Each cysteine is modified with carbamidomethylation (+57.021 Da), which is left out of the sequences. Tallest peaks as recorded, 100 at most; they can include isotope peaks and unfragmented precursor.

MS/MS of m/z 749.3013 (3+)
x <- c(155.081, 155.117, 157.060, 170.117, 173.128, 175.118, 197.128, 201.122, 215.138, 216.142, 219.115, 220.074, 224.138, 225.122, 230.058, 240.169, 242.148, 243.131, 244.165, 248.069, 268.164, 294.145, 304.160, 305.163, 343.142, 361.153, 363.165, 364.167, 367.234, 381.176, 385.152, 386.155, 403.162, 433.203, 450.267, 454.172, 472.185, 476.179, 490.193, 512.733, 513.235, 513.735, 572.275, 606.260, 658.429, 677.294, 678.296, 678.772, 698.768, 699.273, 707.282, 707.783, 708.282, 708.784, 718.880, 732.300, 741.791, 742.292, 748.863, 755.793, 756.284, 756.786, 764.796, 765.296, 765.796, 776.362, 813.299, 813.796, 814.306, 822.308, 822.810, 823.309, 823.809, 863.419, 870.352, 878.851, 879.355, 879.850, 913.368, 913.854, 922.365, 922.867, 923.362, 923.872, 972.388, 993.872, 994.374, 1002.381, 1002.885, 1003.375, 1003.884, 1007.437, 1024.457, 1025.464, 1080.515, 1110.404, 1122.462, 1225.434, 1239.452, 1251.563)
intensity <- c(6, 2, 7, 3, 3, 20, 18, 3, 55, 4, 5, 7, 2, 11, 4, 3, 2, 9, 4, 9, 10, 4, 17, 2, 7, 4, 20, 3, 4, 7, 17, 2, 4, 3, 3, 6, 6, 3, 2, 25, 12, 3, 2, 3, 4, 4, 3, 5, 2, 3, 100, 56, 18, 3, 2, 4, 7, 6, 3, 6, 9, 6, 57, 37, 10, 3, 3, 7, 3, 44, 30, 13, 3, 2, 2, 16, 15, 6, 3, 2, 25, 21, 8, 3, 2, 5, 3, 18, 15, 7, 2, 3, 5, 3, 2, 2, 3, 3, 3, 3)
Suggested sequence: EICSLDN[Deamidated]GGCDQFCREER (prob. 99%)
Modified residues: deamidation on N7 | Elemental formula: C87H136N28O36S3 | Calculated monoisotopic mass: 2244.8834 Da | Explained intensity: 82% | Bond coverage: 11 of 17 | Precursor neutral mass: 2244.882 Da | Order not fixed by the main ion series: E1-I2, G9-D11, Q12-R15
Peak identities: {"173.128": "int(SL-CO)", "175.118": "y1", "201.122": "int(SL)", "215.138": "a2", "216.142": "a2 isotope", "220.074": "int(CS-CO)", "225.122": "b2-H2O", "230.058": "int(CS-H2O)", "243.131": "b2", "248.069": "int(CS)", "304.160": "y2", "305.163": "y2 isotope", "343.142": "int(ICS-H2O)", "361.153": "int(ICS)", "385.152": "b3-H2O", "386.155": "b3-H2O isotope", "403.162": "b3", "433.203": "y3", "472.185": "b4-H2O", "476.179": "int(CSLD)", "490.193": "b4", "512.733": "y7^2+", "513.235": "y7^2+ isotope", "513.735": "y7^2+ 2nd isotope", "572.275": "y4-NH3", "678.772": "y10^2+", "698.768": "y11-NH3^2+", "699.273": "y11-NH3^2+ isotope", "707.282": "y11^2+", "707.783": "y11^2+ isotope", "708.282": "y11^2+ 2nd isotope", "708.784": "y11^2+ 3rd isotope", "732.300": "y5-NH3", "755.793": "y12-H2O^2+", "756.284": "y12-NH3^2+", "756.786": "y12-NH3^2+ isotope", "764.796": "y12^2+", "765.296": "y12^2+ isotope", "765.796": "y12^2+ 2nd isotope", "813.299": "y13-H2O^2+", "813.796": "y13-NH3^2+", "822.308": "y13^2+", "822.810": "y13^2+ isotope", "823.309": "y13^2+ 2nd isotope", "823.809": "y13^2+ 3rd isotope", "878.851": "y14^2+", "879.355": "y14^2+ isotope", "879.850": "y14^2+ 2nd isotope", "913.368": "y15-H2O^2+", "913.854": "y15-NH3^2+", "922.365": "y15^2+", "922.867": "y15^2+ isotope", "923.362": "y15^2+ 2nd isotope", "923.872": "y15^2+ 3rd isotope", "993.872": "y16-NH3^2+", "994.374": "y16-NH3^2+ isotope", "1002.381": "y16^2+", "1002.885": "y16^2+ isotope", "1007.437": "y7-NH3", "1024.457": "y7", "1025.464": "y7 isotope", "1122.462": "y8-NH3"}

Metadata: Digested with trypsin.